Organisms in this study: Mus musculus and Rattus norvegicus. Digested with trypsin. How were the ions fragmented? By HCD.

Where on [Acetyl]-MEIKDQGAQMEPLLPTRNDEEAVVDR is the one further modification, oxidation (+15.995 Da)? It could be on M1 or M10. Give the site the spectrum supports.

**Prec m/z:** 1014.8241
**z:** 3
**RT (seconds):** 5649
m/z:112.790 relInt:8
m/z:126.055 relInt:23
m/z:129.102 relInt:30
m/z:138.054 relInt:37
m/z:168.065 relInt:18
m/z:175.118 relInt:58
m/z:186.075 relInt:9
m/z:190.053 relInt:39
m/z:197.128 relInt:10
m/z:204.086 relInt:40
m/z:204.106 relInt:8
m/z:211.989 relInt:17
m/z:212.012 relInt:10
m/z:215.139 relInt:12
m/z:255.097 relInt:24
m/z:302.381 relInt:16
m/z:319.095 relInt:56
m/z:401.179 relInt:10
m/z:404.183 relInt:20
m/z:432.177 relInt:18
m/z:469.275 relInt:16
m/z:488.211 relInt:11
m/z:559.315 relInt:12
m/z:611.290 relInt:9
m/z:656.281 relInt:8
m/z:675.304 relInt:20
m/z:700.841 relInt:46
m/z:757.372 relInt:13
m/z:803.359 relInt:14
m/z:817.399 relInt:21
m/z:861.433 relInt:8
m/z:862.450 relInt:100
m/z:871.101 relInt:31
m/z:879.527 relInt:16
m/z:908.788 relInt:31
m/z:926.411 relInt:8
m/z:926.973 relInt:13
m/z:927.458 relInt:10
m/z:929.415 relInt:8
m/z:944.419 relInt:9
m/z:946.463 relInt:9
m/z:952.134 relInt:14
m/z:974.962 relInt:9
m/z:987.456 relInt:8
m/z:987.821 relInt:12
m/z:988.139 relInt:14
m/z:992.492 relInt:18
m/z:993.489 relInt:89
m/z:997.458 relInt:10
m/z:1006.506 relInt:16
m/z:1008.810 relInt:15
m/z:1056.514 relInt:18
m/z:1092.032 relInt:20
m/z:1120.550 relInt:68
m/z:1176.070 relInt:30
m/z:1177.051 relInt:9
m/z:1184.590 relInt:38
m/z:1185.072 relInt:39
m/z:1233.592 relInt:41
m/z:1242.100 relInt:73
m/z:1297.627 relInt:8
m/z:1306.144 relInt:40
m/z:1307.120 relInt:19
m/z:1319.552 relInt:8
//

Site: M1. Peptide: [Acetyl]-M[Oxidation]EIKDQGAQMEPLLPTRNDEEAVVDR. Fits M1, not M10: b2 at 319.095, y20(2+) at 1120.550 and y22(2+) at 1242.100.

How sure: secure, 99%
Peaks accounted for:
862.450 → y15(2+)
993.489 → parent-CH4SO(3+)
1242.100 → y22(2+)
1120.550 → y20(2+)
175.118 → y1
319.095 → b2
700.841 → y12(2+)
1233.592 → b21-H2O(2+)
1306.144 → y23(2+)
190.053 → b1
1185.072 → y21(2+)+i
1184.590 → y21(2+)
908.788 → y24(3+)
871.101 → y23(3+)
1176.070 → y21-NH3(2+)
255.097 → b2-CH4SO
817.399 → y7
404.183 → a3
675.304 → b5
1092.032 → y19(2+)
1056.514 → y18(2+)
432.177 → b3
992.492 → y17(2+)
1008.810 → parent-H2O(3+)
803.359 → b6
926.973 → y16(2+)
757.372 → y13(2+)
559.315 → y5
1319.552 → b11
1297.627 → y23-NH3(2+)